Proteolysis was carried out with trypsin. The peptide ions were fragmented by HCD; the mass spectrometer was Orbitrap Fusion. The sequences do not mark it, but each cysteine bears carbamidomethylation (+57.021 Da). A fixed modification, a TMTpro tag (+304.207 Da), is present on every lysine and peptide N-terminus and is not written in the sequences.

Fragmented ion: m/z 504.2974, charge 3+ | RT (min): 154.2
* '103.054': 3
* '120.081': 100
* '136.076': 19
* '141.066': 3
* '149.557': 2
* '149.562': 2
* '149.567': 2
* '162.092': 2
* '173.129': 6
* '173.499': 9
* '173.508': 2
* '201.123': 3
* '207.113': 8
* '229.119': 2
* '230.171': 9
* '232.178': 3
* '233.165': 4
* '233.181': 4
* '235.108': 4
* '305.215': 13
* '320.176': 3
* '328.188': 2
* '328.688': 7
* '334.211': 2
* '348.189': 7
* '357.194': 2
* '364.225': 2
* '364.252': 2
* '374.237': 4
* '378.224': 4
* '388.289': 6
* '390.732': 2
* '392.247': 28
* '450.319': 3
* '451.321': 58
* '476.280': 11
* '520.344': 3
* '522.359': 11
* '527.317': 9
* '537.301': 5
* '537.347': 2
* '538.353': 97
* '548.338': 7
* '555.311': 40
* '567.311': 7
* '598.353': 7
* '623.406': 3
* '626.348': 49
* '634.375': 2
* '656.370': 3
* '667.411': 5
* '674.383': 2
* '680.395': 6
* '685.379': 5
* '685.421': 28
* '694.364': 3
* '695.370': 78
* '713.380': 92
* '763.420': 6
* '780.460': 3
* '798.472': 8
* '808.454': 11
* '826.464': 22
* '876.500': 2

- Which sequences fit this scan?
  SYASLFSK, 0.99

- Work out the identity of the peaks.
  451.321: y1, 538.353: y2, 685.421: y3, 392.247: b1, 555.311: b2, 626.348: b3, 713.380: b4, 826.464: b5, 520.344: y2-H2O, 667.411: y3-H2O, 334.211: y3-H2O(2+), 537.301: b2-H2O, 695.370: b4-H2O, 808.454: b5-H2O, 364.252: a1, 527.317: a2, 598.353: a3, 798.472: a5, 173.129: int. SL-CO, 201.123: int. SL, 207.113: int. YA-CO, 235.108: int. YA, 120.081: immonium F, 136.076: immonium Y, 305.215: whole tag

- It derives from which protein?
  SUMO-activating enzyme subunit 2 (Uba2, Q9Z1F9), residues 315 to 322.

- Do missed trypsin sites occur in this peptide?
  Missed sites: 0.

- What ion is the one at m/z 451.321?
  The peak at m/z 451.321 is y1: the last residue (K), charge 1+.